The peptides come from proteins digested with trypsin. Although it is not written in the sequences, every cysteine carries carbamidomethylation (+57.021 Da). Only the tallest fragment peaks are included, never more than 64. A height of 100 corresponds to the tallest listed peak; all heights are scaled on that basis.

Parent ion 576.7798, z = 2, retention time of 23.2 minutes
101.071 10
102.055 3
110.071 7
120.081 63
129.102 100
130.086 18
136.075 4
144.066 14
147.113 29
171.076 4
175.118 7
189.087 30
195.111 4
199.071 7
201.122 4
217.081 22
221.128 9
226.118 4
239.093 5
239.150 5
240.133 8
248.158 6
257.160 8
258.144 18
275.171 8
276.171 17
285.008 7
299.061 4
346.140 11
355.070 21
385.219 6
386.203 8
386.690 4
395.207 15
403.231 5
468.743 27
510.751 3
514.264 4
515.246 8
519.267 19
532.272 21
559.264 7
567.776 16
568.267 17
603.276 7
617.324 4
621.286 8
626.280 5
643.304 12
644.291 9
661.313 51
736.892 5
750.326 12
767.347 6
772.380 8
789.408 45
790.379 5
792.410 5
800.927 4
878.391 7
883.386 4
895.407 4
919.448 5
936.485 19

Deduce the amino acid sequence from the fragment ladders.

The precursor, m/z 576.7798 with charge state 2+, has neutral mass 1151.545 Da.

Reading from the C-terminal end, the y series starts at water plus a proton (19.018):
y1 147.113: +128.095 = K
y2 275.171: +128.058 = Q
y3 403.231: +128.060 = Q
y4 532.272: +129.041 = E
y5 661.313: +129.041 = E
y6 789.408: +128.095 = K
y7 936.485: +147.077 = F
The whole peptide (MH+) lies 216.07 above the last y ion, matching a gap (could be D + T, or E + S, in either order)

b-ion series, N-terminus onward, starting at 1.007 (a proton):
b2 217.081: +216.074 = a gap (could be D + T, or E + S, in either order)
b 621.286: +404.205 = a gap, left open
b 750.326: +129.040 = E
b 878.391: +128.065 = Q
Last b -> MH+ - H2O (whole peptide): 256.15 = a gap (could be K + Q, in either order)

From these steps alone: (216.074 Da)FKEEQQK.

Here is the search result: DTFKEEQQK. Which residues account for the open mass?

216.074 = DT (calculated 216.075)
Total: 1151.546 Da calculated, 1151.545 Da from the precursor.

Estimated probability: 0.99
Peak identities: y1 147.113, y2 275.171, y3 403.231, y4 532.272, y5 661.313, y6 789.408, y6^2 395.207, y7 936.485, y7^2 468.743, y8^2 519.267, b2 217.081, b5 621.286, b6 750.326, b7 878.391, y1-18 129.102, y1-17 130.086, y2-18 257.160, y2-17 258.144, y3-18 385.219, y3-17 386.203, y4-18 514.264, y4-17 515.246, y5-18 643.304, y5-17 644.291, y6-17 772.380, y6-17^2 386.690, y7-17 919.448, y8-17^2 510.751, b2-18 199.071, b3-18 346.140, b5-18 603.276, a2 189.087, precursor-18^2 567.776, precursor-17^2 568.267, internal FK 276.171, Imm-Q 101.071, Imm-E 102.055, Imm-F 120.081